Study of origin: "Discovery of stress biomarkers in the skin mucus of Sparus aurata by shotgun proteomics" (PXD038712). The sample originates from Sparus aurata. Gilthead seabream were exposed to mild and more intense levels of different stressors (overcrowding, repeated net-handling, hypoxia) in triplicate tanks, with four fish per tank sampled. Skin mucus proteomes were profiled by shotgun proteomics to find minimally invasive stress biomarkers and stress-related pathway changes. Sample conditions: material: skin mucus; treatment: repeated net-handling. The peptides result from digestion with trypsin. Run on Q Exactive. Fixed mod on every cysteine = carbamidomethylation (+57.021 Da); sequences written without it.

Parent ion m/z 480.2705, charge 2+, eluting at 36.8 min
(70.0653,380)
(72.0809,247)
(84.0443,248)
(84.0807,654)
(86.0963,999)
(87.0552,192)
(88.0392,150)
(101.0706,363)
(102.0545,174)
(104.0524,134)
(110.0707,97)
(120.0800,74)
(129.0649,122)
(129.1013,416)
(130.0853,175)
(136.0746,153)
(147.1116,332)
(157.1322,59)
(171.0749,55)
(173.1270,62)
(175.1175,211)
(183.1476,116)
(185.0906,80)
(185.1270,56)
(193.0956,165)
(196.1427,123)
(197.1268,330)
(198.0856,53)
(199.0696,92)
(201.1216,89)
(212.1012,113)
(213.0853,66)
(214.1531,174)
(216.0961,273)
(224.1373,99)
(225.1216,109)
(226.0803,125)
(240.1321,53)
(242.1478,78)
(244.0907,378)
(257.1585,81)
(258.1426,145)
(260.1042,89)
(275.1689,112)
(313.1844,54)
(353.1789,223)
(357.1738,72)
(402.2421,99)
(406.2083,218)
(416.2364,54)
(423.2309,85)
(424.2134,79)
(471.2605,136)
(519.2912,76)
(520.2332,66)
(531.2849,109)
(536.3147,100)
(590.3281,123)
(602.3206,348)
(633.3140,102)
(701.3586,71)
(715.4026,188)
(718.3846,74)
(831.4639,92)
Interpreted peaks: y1 147.1116 | y2 275.1689 | y3 406.2083 | y4 519.2912 | y5 590.3281 | y6 718.3846 | y7 831.4639 | y7²⁺ 416.2364 | b2 242.1478 | y1-H2O 129.1013 | y1-NH3 130.0853 | y2-H2O 257.1585 | y2-NH3 258.1426 | y6-NH3 701.3586 | b2-H2O 224.1373 | b2-NH3 225.1216 | b3-NH3 353.1789 | b4-H2O 423.2309 | b4-NH3 424.2134 | b5-H2O 536.3147 | a1 101.0706 | a2 214.1531 | precursor-H2O²⁺ 471.2605 | int LQA 313.1844 | immonium Q-NH3 84.0443 | immonium K-NH3 84.0807 | immonium L/I 86.0963 | immonium M 104.0524
Likeliest peptide: QLQAIMQK [confident, 99%]
Modifications: none | Elemental formula: C41H74N12O12S | Monoisotopic mass: 958.5270 Da | Backbone bonds with an ion: 7 of 7 | From protein: Adenylate kinase isoenzyme 1 (AK1, A0A671VBF9) | Protein's organism: Sparus aurata | Neutral mass: 958.526 Da | Residues whose order the peaks leave open: none